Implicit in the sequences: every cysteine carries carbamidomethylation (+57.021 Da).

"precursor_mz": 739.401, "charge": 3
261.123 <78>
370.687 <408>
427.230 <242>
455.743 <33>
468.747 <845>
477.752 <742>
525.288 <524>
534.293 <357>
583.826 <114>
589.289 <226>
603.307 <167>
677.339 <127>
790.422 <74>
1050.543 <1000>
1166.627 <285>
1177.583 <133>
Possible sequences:
1) RAMLMHLTLVPYIATAGETK (fairly confident)
Mods: none | Chemical formula: C99H166N26O27S2 | Monoisotopic mass: 2215.1857 Da | Share of listed intensity explained: 87% | Cleavages seen: 8 of 19 | Source protein: CTP synthase (pyrG, Q88MG1) | Protein positions: 167-186
Ion assignments:
677.339  y7
790.422  y8
1050.543  y10
603.307  b5
370.687  b6²⁺
427.230  b7²⁺
477.752  b8²⁺
534.293  b9²⁺
583.826  b10²⁺
468.747  b8-H2O²⁺
525.288  b9-H2O²⁺
261.123  int. PY

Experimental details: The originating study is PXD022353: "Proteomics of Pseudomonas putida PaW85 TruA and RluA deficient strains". The specimen is from Pseudomonas putida KT2440. Recorded for this sample: strain: PaW85 (KT2440 isogenic); material: whole cells; genotype: truA deletion; medium: M9 glucose + casamino acids; time: mid-log phase. Protease: trypsin. Instrument for these spectra: LTQ Orbitrap XL.